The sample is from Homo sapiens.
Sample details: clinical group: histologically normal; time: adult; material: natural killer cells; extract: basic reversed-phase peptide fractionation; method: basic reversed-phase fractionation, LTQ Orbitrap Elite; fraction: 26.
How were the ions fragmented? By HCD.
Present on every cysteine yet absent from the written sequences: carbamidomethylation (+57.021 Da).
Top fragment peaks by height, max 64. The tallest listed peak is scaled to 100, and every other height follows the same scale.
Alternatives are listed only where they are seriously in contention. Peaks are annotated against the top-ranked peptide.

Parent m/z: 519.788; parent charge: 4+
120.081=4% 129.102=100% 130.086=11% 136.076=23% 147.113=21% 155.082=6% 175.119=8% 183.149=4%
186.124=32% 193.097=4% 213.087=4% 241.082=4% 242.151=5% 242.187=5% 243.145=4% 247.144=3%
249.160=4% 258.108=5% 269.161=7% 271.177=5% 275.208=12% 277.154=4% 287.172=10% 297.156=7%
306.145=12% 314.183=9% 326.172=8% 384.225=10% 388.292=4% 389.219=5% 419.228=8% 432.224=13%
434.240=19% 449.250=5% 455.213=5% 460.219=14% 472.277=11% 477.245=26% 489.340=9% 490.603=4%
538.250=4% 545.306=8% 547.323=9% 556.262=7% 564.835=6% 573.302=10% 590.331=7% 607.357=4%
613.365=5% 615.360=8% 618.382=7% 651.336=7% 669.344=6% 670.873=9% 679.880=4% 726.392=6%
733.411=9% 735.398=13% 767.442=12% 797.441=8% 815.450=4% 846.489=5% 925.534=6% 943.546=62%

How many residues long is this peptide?
Length: 18 residues.

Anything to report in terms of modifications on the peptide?
Yes, the peptide is modified: carbamylation on the N-terminus.

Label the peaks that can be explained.
y1-H2O+ 129.102
y8+ 943.546
int(GK) 186.124
b4+ 477.245
immonium Y 136.076
y1+ 147.113
b4-NH3+ 460.219
y13-NH3++ 735.398
int(AAY) 306.145
y2+ 275.208
y1-NH3+ 130.086
y8++ 472.277
int(TGKP) 384.225
int(TGK) 287.172
b5-NH3+ 573.302
y12-H2O++ 670.873
y6+ 733.411
b3+ 314.183
y4+ 489.340
int(AAYL) 419.228
y11++ 615.360
int(PLD) 326.172
y5+ 618.382
b5+ 590.331
int(TGK-H2O) 269.161
int(PLDET) 556.262
b3-NH3+ 297.156
int(PLDETL) 669.344
y8-H2O+ 925.534
y10++ 564.835
int(LQ) 242.151
y7+ 846.489
int(QE) 258.108
int(LK) 242.187
a4+ 449.250
int(PLDE) 455.213
int(YL-CO) 249.160
y3+ 388.292
b2+ 243.145
y12++ 679.880
int(YL) 277.154

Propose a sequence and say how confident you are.
[+43.0058]-KAAYLQETGKPLDETLKK - 99%

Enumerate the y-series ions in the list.
y1, y2, y3, y4, y5, y6, y7, y8, y10, y11 and y12.